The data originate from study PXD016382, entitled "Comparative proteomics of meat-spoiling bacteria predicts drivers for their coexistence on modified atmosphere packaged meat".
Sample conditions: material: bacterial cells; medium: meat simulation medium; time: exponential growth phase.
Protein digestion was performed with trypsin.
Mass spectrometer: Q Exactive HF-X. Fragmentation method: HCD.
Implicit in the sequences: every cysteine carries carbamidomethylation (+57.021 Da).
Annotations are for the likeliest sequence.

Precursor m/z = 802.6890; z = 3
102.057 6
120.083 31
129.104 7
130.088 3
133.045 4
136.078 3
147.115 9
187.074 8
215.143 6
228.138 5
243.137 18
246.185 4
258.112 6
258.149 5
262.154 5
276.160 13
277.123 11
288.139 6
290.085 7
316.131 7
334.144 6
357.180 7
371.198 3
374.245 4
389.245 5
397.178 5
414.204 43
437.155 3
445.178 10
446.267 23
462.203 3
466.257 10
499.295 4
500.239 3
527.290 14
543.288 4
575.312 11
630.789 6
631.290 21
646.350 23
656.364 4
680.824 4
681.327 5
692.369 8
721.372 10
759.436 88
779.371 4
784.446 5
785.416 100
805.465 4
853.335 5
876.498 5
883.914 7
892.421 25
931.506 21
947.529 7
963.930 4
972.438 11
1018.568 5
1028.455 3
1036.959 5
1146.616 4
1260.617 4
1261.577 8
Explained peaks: 147.115: y(1) +K, 246.185: y(2) +V, 721.372: y(6), 931.506: y(8) +PL, 466.257: y(8)^2, 779.371: y(13)^2, 892.421: y(15)^2 +PE, 972.438: y(16)^2 +C, 1036.959: y(17)^2 +E, 187.074: b(2) +EG, 334.144: b(3) +F, 129.104: y(1)-18, 130.088: y(1)-17, 883.914: y(15)-17^2, 963.930: y(16)-17^2, 1028.455: y(17)-17^2, 316.131: b(3)-18, 445.178: b(4)-18, 102.057: a(1), 437.155: FEC internal, 120.083: Imm-F, 133.045: Imm-C(cam)
Call: EGFECPECHNTNPLTCDVVK
Confidence in the match: 0.90
Could also be: none
PTMs: only the fixed ones | Elemental formula: C99H152N28O36S3 | Calculated monoisotopic mass: 2405.0086 Da | Error: +15.2 ppm | Source protein: Anaerobic ribonucleoside-triphosphate reductase (nrdD, A0A291BWD3) | Taxon: Brochothrix thermosphacta